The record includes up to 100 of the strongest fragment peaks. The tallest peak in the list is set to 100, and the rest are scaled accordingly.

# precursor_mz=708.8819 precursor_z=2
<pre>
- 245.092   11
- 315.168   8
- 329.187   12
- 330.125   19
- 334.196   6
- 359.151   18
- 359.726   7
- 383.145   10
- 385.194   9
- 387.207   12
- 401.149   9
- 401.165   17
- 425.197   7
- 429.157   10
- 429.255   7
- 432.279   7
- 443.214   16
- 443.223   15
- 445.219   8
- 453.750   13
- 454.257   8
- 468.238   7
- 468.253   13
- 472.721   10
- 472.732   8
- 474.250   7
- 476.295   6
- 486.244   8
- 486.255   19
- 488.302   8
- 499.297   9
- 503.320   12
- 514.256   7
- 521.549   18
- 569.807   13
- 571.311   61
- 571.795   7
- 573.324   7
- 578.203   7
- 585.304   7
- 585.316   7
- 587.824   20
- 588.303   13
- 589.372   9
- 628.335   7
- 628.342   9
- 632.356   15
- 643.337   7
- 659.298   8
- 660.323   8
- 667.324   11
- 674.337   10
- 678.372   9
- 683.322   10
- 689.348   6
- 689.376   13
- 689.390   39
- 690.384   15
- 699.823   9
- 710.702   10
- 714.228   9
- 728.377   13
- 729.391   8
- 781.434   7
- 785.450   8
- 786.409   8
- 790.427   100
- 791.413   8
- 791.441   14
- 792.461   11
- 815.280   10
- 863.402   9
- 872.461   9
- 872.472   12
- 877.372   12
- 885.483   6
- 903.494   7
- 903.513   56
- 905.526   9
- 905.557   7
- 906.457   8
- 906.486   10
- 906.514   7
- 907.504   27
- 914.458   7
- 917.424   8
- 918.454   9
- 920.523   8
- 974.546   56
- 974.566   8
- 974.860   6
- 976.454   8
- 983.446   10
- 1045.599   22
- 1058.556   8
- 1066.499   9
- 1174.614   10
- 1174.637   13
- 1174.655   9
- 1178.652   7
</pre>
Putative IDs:
- IEEAALTGESVAVK [firm]
Mods: none | Share of listed intensity explained: 32% | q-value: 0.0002 | Protein match: Potassium-transporting ATPase ATP-binding subunit (NEF87_001576, A0ABY6HPD0) | Species: Candidatus Lokiarchaeum | Precursor neutral mass: 1415.749 Da
Fragment assignments: 503.320 y5 | 632.356 y6 +E | 689.376 y7 +G | 790.427 y8 +T | 903.513 y9 +L | 974.546 y10 +A | 1045.599 y11 +A | 1174.637 y12 +E | 587.824 y12²⁺ | 443.214 b4 | 514.256 b5 +A | 728.377 b7 +LT | 914.458 b9 +GE | 387.207 y8-NH3²⁺ | 643.337 y13-H2O²⁺ | 425.197 b4-H2O | 486.255 a5 | 401.165 int. EEAA

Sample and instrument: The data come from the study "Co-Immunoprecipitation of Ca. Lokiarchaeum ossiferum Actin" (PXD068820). Taxon: Candidatus Lokiarchaeum ossiferum. Sample conditions: material: formaldehyde-crosslinked cell lysate; treatment: anti-Lokiactin antibody pull-down; extract: immunoprecipitation, on-bead digest. The sample was digested using trypsin. Acquisition was done on timsTOF HT.